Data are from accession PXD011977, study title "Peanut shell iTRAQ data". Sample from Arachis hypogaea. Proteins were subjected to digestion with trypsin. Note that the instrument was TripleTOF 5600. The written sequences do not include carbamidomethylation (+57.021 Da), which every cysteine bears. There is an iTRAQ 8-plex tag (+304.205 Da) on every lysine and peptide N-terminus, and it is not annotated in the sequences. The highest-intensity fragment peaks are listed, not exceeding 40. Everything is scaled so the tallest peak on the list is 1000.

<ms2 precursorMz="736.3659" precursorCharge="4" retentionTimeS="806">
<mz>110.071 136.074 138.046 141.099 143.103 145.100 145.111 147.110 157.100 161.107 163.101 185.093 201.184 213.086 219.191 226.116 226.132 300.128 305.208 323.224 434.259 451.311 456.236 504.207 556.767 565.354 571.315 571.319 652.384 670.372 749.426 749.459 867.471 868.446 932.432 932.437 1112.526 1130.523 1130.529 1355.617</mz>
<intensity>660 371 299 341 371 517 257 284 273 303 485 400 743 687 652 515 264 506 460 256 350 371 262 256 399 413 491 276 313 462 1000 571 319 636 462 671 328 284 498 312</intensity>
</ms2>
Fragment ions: {"y4": 749.426, "b5": 932.437, "Imm-H": 110.071, "b7": 1130.529, "b2": 571.315, "b3": 670.372, "intact tag": 305.208, "y2": 565.354, "b7-H2O 2+": 556.767, "Imm-Y": 136.074, "y1": 451.311, "b1": 434.259, "b7-H2O": 1112.526, "y3": 652.384, "b9": 1355.617}
Match: EHVM[Oxidation]DPTPQFTSPDYQPSNK
Estimated probability: 90%
PTMs: oxidation on M4
Calculated monoisotopic mass: 2941.4377 Da
Error: -1.1 ppm
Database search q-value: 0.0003
Source protein: Glucose and ribitol dehydrogenase (Ahy_A06g027410, A0A445CNJ4)
Taxon: Arachis hypogaea
Measured neutral mass: 2941.434 Da